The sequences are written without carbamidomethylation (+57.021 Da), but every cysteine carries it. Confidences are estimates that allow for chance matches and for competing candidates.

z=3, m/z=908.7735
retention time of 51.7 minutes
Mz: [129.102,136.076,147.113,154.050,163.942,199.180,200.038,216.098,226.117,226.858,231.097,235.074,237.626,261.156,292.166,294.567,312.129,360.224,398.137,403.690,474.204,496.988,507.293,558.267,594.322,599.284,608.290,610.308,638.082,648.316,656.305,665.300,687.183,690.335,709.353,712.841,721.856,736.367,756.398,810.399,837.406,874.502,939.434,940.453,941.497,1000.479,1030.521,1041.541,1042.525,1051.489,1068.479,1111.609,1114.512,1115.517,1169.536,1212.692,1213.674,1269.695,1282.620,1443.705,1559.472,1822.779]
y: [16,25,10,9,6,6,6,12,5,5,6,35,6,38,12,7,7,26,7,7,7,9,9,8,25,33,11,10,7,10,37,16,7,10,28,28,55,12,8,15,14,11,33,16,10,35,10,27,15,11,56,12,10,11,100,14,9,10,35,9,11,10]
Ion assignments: {"129.102": "y_1-H2O+", "136.076": "imm. Y", "147.113": "y_1+", "216.098": "NT internal", "231.097": "TE internal", "235.074": "b_2+", "261.156": "y_2+", "292.166": "YK internal", "360.224": "y_3+", "398.137": "b_3+", "507.293": "y_4+", "594.322": "y_5+", "599.284": "b_10-H2O++", "608.290": "b_10++", "656.305": "b_11-H2O++", "665.300": "b_11++", "709.353": "y_6+", "712.841": "b_12-H2O++", "721.856": "b_12++", "736.367": "b_6+", "810.399": "y_7+", "837.406": "b_7+", "939.434": "y_8+", "1000.479": "b_8+", "1042.525": "y_18-H2O++", "1068.479": "y_9+", "1114.512": "b_9+", "1115.517": "b_9+ isotope", "1169.536": "y_10+", "1282.620": "y_11+"}
Best hit: SM(ox)YKPITYNTNLLTEETDSFVNK
P(correct): 0.99
Other candidates: none in contention
Modifications: oxidation on M2; Chemical formula: C120H186N28O42S; Theoretical neutral mass: 2723.3000 Da; Mass error: -0.5 ppm; Intensity explained: 72%; Bonds covered: 19 of 22; Protein's organism: Homo sapiens; Precursor neutral mass: 2723.299 Da; Stretches of unproven order: S1-M2, K4-I6

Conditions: Sample origin: Homo sapiens. Fragment ions were generated by HCD.